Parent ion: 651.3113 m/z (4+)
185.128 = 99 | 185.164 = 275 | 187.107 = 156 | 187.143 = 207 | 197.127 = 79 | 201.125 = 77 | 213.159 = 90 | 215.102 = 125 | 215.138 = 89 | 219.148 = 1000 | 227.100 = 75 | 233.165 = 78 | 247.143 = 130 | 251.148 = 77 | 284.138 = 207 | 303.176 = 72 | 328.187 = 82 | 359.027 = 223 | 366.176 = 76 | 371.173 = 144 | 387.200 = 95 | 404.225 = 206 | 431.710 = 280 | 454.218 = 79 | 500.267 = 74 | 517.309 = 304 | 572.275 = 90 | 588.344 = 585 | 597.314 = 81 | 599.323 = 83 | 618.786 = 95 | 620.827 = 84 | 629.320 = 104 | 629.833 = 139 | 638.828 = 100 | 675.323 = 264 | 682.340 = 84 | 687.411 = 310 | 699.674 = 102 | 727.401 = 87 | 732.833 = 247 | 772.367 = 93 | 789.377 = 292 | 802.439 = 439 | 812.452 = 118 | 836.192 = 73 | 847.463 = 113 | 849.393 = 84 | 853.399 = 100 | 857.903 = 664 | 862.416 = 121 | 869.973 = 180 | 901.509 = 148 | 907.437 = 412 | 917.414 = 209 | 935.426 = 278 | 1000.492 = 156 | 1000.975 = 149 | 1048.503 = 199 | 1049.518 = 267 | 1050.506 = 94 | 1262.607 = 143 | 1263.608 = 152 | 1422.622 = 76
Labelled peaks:
862.42,y6
431.71,y6^2
618.79,y10^2
675.32,y11^2 +I
732.83,y12^2 +D
789.38,y13^2 +L
857.90,y14^2 +H
572.28,y14^3
907.44,y15^2 +V
1000.49,y16^2 +W
699.67,y17^3 +P
247.14,b2 +FV
849.39,y14-17^2
219.15,a2
366.18,int(HLD)
371.17,int(SPW)
Candidates: {"FVGDSPWVHLDIASTDWSERER": "90%"}
Elemental formula: C116H168N32O37 | Calculated monoisotopic mass: 2601.2248 Da | Mass error: -3.3 ppm | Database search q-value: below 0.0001 | Source protein: Probable cytosol aminopeptidase (pepA, A0A0K2G6Y2) | Organism: Nitrospira moscoviensis | Measured neutral mass: 2601.216 Da | Residues whose order the peaks leave open: F1-V2, G3-S5, A13-D16, W17-R22
Probably co-isolated: LTFHADSYLVDVALTQR, 3+, precursor 650.34. Ions: b2 215.14, y2 303.18, y3 404.23, y4 517.31, y5 588.34, y6 687.41, y7 802.44, y8 901.51, b8 935.43, b9 1048.50, b11 1262.61

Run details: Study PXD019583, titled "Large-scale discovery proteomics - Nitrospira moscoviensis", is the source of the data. Sample organism: Nitrospira moscoviensis. Recorded for this sample: run type: fraction series; strain: M-1; genome: NZ_CP011801.1; material: cells; medium: NOB mineral salts medium with nitrite; setting: membrane bioreactor, steady state; extract: soluble protein fraction, high pH reversed-phase fractionated; fraction: high pH fraction 6. The proteins underwent trypsin digestion. Instrument: Q Exactive.